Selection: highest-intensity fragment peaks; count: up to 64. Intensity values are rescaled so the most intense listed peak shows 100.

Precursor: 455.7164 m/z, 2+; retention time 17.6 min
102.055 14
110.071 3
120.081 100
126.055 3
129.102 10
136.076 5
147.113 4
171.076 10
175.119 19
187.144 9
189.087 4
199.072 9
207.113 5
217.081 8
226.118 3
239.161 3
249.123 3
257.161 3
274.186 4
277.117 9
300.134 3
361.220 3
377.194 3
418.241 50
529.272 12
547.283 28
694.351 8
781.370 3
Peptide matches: unassigned

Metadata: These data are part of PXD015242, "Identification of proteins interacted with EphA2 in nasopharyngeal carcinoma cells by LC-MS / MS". Sample source (organism): Homo sapiens. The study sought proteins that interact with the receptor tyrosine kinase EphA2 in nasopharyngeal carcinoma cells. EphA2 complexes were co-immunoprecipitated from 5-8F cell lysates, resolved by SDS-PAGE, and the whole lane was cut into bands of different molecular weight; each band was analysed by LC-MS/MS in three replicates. Experimental condition: strain: 5-8F nasopharyngeal carcinoma cell line; material: cell lysate; health: nasopharyngeal carcinoma; extract: anti-EphA2 co-immunoprecipitate, SDS-PAGE in-gel tryptic digest. Digestion: trypsin. Fragmentation by HCD; spectra measured on Q Exactive.